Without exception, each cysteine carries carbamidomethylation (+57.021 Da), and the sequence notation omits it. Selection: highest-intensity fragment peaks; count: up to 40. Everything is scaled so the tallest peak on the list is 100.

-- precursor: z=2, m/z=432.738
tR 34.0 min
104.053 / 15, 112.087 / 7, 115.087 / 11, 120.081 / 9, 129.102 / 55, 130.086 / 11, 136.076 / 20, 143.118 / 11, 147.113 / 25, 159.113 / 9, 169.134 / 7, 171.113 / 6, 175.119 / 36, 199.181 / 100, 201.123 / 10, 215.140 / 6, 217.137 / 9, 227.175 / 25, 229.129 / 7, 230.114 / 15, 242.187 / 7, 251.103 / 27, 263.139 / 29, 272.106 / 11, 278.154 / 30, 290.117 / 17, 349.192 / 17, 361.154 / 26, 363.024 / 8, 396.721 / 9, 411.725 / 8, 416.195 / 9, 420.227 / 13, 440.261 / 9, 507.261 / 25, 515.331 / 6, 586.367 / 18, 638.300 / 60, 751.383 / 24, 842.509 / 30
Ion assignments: 199.181 a(2), 638.300 y(6), 129.102 y(1)-18, 278.154 y(2), 361.154 internal MSAA, 147.113 y(1), 507.261 y(5), 227.175 b(2), 751.383 y(7), 349.192 y(3), 290.117 internal MSA, 230.114 internal SAA, 104.053 immonium M, 420.227 y(4), 272.106 internal MSA-18, 130.086 y(1)-17
Interpretation: ILMSAAMK (prob. 0.99)
PTMs: none; Share of listed intensity explained: 60%

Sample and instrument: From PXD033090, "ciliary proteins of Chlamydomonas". Species of origin: Chlamydomonas reinhardtii. Experimental condition: strain: 21gr (CC-1690, mt+); genotype: wild type; material: cilia. Enzymatic digestion was performed using trypsin. Data were collected with HCD fragmentation on Q Exactive HF.